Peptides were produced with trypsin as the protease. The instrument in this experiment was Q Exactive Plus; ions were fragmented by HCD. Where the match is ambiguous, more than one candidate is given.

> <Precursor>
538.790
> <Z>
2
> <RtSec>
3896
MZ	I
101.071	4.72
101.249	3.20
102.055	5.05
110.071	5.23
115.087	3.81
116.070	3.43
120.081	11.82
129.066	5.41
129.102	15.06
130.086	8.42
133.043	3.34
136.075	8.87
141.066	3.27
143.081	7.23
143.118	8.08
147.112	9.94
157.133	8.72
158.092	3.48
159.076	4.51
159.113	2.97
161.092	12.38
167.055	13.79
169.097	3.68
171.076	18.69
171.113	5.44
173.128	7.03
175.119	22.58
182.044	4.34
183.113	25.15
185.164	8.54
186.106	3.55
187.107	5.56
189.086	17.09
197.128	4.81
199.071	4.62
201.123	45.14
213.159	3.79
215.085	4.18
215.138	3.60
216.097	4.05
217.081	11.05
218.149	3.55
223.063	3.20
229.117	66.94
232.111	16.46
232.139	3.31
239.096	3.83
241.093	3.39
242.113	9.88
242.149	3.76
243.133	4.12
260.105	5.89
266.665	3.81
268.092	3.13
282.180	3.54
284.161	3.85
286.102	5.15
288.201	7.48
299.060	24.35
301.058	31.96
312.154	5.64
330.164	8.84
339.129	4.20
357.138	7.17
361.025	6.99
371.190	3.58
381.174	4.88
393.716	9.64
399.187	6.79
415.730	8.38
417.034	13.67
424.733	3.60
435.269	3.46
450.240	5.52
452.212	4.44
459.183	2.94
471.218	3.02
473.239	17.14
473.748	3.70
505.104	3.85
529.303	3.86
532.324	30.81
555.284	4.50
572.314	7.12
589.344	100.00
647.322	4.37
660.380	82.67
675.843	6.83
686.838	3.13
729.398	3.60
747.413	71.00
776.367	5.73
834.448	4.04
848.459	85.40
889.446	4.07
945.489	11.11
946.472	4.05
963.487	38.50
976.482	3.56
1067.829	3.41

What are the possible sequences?
  LDTSAGPFLR, probability 0.99

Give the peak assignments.
589.344 is y5 | 848.459 is y8 | 660.380 is y6 | 747.413 is y7 | 229.117 is b2 | 201.123 is a2 | 963.487 is y9 | 532.324 is y4 | 175.119 is y1 | 171.076 is int. TS-18 | 473.239 is y9-18(2+) | 189.086 is int. TS | 161.092 is int. TS-28 | 120.081 is immonium F | 217.081 is int. DT | 330.164 is b3 | 415.730 is y8-18(2+) | 288.201 is y2 | 572.314 is y5-17 | 399.187 is b4-18 | 312.154 is b3-18 | 129.066 is int. AG | 101.071 is int. AG-28 | 199.071 is int. DT-18 | 159.076 is int. SA | 216.097 is int. SAG | 424.733 is y8(2+) | 729.398 is y7-18 | 158.092 is y1-17 | 435.269 is y3 | 141.066 is int. SA-18